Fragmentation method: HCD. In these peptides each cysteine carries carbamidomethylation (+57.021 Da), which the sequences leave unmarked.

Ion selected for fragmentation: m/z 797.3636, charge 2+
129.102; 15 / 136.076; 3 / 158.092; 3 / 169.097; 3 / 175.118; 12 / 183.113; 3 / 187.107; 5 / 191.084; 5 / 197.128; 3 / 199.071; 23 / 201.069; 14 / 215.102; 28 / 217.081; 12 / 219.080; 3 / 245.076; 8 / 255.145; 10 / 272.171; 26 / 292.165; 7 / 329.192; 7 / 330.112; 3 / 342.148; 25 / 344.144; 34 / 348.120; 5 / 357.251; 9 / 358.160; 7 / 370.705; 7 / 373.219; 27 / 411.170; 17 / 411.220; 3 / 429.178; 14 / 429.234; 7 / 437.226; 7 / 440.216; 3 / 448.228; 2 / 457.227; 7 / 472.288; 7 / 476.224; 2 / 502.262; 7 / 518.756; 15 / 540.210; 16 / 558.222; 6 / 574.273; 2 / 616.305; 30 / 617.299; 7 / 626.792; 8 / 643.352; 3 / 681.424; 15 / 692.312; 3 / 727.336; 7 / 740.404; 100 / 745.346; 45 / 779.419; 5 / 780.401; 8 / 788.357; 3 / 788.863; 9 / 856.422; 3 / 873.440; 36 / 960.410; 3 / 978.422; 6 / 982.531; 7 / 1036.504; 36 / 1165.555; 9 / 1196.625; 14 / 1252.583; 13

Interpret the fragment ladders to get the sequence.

Precursor neutral mass is 1592.713 Da (m/z 797.3636, charge state 2+).

y series, read from the C-terminus, beginning at water plus a proton (19.018):
y1 175.118: +156.100 = R
y2 272.171: +97.053 = P
y3 373.219: +101.048 = T
y4 502.262: +129.043 = E
y5 616.305: +114.043 = N
y6 745.346: +129.041 = E
y7 873.440: +128.094 = K
y8 1036.504: +163.064 = Y
y9 1165.555: +129.051 = E
y10 1252.583: +87.028 = S
Whole peptide (MH+) minus the last y ion: 341.14 = a gap (residues unknown)

b fragments, read from the N-terminus, starting with one proton (1.007):
b? 342.148: +341.141 = a gap (residues unknown)
b? 429.178: +87.030 = S
b? 558.222: +129.044 = E
b? 978.422: +420.200 = a gap (residues unknown)

Result: [gap 341.141]SEYKENETPR, incomplete where a mass is shown.

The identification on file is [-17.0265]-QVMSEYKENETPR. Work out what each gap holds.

[-17.0265]-QVM accounts for the 341.141 gap (calc. 341.141).
The whole peptide comes to 1592.714 Da, against 1592.713 measured.

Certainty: 99%
Explained peaks: 175.118 -> y1, 272.171 -> y2, 373.219 -> y3, 502.262 -> y4, 616.305 -> y5, 745.346 -> y6, 873.440 -> y7, 437.226 -> y7++, 1036.504 -> y8, 518.756 -> y8++, 1165.555 -> y9, 1252.583 -> y10, 626.792 -> y10++, 692.312 -> y11++, 342.148 -> b3, 429.178 -> b4, 558.222 -> b5, 978.422 -> b8, 158.092 -> y1-NH3, 255.145 -> y2-NH3, 727.336 -> y6-H2O, 856.422 -> y7-NH3, 574.273 -> y9-H2O++, 411.170 -> b4-H2O, 540.210 -> b5-H2O, 960.410 -> b8-H2O, 183.113 -> a2, 788.357 -> p-H2O++, 191.084 -> internal MS-CO, 199.071 -> internal SE-H2O, 201.069 -> internal MS-H2O, 217.081 -> internal SE, 219.080 -> internal MS, 292.165 -> internal YK, 330.112 -> internal MSE-H2O, 348.120 -> internal MSE, 136.076 -> immonium Y